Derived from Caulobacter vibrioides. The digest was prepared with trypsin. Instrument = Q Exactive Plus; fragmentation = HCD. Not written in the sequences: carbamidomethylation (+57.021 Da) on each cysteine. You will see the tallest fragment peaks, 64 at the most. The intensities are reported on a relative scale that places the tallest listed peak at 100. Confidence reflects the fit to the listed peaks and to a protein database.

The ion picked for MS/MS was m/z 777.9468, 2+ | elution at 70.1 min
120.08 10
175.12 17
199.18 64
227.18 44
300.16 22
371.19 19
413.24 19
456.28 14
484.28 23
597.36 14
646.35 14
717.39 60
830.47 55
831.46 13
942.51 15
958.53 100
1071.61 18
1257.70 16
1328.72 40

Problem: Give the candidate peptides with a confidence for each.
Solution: LLADAIQIASEALAR
P(correct): 99%

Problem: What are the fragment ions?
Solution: 175.12 -> y1, 199.18 -> a2, 227.18 -> b2, 300.16 -> internal-LAD, 371.19 -> internal-LADA, 413.24 -> b4, 456.28 -> a5, 484.28 -> b5, 597.36 -> b6, 646.35 -> y6, 717.39 -> y7, 830.47 -> y8, 958.53 -> y9, 1071.61 -> y10, 1328.72 -> y13

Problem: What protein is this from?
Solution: DNA mismatch repair protein MutS (mutS, Q9AC54), residues 571 to 585.

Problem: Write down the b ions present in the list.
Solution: b2, b4, b5 and b6.

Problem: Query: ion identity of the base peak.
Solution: The peak at m/z 958.53 comes from y9, that is, the last 9 residues (QIASEALAR), charge 1+.

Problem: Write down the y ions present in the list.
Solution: y1, y6, y7, y8, y9, y10 and y13.